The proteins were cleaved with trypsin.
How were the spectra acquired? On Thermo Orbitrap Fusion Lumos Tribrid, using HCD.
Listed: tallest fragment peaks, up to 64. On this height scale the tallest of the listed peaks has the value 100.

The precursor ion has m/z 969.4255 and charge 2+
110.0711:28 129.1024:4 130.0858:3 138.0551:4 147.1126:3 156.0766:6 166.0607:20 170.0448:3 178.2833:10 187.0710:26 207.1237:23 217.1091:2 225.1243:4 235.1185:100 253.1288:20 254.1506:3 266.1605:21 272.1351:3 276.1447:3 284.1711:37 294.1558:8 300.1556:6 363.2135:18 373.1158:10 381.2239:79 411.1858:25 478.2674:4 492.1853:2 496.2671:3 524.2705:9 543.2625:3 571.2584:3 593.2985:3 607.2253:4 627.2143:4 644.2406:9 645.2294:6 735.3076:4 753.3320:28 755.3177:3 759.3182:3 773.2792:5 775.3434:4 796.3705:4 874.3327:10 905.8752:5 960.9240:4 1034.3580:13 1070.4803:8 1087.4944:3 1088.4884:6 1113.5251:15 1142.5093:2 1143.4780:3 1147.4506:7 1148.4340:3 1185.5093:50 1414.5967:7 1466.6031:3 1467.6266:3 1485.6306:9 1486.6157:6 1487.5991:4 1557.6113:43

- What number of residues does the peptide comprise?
  Peptide length = 16 residues.

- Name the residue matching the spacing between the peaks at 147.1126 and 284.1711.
  Gap 137.0585: histidine (H), residue mass 137.0589.

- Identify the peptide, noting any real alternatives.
  - (-17.03)-QLGELC(+57.02)TERDPC(+57.02)DPHK - 99%

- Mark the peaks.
  235.1185 -> int PH | 381.2239 -> y3 | 1185.5093 -> b10 | 1557.6113 -> b13 | 284.1711 -> y2 | 110.0711 -> immonium H | 753.3320 -> y6 | 187.0710 -> int GE | 411.1858 -> b4 | 207.1237 -> int PH-CO | 266.1605 -> y2-H2O | 363.2135 -> y3-H2O | 373.1158 -> int DPC(+57.02) | 524.2705 -> b5 | 1070.4803 -> b9 | 300.1556 -> int LGE | 225.1243 -> b2 | 129.1024 -> y1-H2O | 607.2253 -> int PC(+57.02)DPH | 272.1351 -> int RD | 130.0858 -> y1-NH3 | 254.1506 -> a3 | 147.1126 -> y1

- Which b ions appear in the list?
  b2, b4, b5, b9, b10 and b13.

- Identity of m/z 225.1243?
  For m/z 225.1243, the assignment is b2: the first 2 residues (QL), charge 1+.